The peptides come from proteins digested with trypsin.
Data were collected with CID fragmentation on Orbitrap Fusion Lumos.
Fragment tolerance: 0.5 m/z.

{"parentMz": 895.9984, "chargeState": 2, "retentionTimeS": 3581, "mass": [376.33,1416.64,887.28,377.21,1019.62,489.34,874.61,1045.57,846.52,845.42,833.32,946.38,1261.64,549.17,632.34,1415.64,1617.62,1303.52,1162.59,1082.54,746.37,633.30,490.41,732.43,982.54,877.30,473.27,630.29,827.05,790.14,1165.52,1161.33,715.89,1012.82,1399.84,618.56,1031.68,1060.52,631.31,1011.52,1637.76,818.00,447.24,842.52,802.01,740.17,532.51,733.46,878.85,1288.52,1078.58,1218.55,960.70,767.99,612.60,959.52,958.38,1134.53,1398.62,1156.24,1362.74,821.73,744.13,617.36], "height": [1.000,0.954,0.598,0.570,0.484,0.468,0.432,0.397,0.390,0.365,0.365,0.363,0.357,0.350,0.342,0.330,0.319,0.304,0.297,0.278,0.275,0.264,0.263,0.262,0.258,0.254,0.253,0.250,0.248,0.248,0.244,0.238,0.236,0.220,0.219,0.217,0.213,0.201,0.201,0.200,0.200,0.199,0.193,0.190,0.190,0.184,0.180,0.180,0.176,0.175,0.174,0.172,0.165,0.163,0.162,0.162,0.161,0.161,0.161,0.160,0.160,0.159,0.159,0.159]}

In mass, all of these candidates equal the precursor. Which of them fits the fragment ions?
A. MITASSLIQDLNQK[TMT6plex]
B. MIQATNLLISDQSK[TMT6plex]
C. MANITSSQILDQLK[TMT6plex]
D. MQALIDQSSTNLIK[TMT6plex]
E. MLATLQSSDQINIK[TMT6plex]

The answer is C. b and y ions that find a matching peak: 5 for A, 3 for B, 11 for C, 6 for D and 6 for E.

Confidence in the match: fairly confident
Fragment assignments:
y1 376.33
p-H2O(2+) 887.28
y2 489.34
y5 845.42
b8 833.32
b9 946.38
b13 1415.64
y4 732.43
b13-NH3 1398.62
y3 617.36